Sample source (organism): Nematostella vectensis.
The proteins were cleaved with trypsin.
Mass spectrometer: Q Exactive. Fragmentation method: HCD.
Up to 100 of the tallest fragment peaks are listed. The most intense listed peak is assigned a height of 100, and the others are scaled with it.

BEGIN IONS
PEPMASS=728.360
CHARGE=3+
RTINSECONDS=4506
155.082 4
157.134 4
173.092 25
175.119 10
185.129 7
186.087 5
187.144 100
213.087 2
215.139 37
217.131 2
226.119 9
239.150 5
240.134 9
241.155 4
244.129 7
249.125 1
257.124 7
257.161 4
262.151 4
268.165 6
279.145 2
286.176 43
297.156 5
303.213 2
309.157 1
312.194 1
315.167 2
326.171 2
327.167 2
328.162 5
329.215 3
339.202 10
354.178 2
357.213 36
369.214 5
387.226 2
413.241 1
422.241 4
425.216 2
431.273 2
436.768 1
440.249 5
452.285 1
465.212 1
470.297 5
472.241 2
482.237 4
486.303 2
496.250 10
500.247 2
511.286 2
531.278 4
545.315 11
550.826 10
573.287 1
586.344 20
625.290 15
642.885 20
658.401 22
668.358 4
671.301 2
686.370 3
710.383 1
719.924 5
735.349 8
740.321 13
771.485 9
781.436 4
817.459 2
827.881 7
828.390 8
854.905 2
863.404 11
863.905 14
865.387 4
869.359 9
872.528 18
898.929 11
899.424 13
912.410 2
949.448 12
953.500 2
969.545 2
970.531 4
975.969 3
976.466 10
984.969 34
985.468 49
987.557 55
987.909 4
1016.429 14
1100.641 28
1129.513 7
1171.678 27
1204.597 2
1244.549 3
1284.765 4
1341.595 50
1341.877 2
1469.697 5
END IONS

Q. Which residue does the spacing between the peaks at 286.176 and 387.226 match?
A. For a gap of 101.050, the match is threonine (T), with residue mass 101.048.

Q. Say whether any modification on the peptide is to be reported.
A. Negative.

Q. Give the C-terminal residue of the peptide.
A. Arginine (R).

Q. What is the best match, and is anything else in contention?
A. TIATAAGQKPDIFEDEAYSR (prob. 0.99)

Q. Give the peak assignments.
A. 155.082 [int AT-H2O], 157.134 [int IA-CO], 173.092 [int AT], 175.119 [y1+], 185.129 [int IA], 186.087 [int GQ], 187.144 [a2+], 213.087 [int PD], 215.139 [b2+], 226.119 [int ATA-H2O], 244.129 [int ATA], 257.124 [int AGQ], 257.161 [int QK], 262.151 [y2+], 268.165 [b3-H2O+], 286.176 [b3+], 315.167 [int ATAA], 326.171 [int PDI], 328.162 [int AAGQ], 357.213 [int IATA], 369.214 [b4-H2O+], 387.226 [b4+], 425.216 [y3+], 440.249 [b5-H2O+], 496.250 [y4+], 511.286 [b6-H2O+], 625.290 [y5+], 671.301 [y11++], 735.349 [y12++], 740.321 [y6+], 827.881 [y14++], 828.390 [y14++ 13C], 854.905 [y15-NH3++], 863.404 [y15++], 863.905 [y15++ 13C], 869.359 [y7+], 898.929 [y16++], 899.424 [y16++ 13C], 949.448 [y17++], 975.969 [y18-H2O++], 976.466 [y18-NH3++], 984.969 [y18++], 985.468 [y18++ 13C], 1016.429 [y8+], 1129.513 [y9+], 1244.549 [y10+], 1341.595 [y11+], 1469.697 [y12+]

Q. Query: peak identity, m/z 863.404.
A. The ion observed at m/z 863.404 is y15++. It represents the last 15 residues (AGQKPDIFEDEAYSR), charge 2+.

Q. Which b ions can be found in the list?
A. b2, b3 and b4.